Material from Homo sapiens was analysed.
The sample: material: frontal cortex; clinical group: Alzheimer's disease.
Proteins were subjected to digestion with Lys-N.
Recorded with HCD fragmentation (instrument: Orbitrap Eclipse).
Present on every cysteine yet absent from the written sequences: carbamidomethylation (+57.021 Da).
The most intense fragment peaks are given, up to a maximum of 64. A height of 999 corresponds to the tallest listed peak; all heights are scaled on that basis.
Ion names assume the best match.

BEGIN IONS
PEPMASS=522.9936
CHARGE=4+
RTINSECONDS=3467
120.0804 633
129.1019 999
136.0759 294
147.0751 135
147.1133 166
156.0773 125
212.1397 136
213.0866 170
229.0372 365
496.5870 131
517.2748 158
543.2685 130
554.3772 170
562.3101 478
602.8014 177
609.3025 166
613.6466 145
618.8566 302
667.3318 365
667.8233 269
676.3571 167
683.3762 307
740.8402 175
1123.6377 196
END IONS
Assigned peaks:
147.11: y1 +K
609.30: y5
602.80: b10++
667.33: b11++ +E
740.84: b12++ +M(ox)
129.10: y1-H2O
136.08: imm(Y)
Ranking:
* KLAEQAERYDEM(ox)VESM(ox)K (confidence 90%)
Molecular formula: C86H141N23O33S2; Theoretical neutral mass: 2087.9504 Da; Error: -2.4 ppm; Intensity explained: 37%; Organism: Homo sapiens; Precursor neutral mass: 2087.945 Da; Order not fixed by the main ion series: K1-D10, V13-M16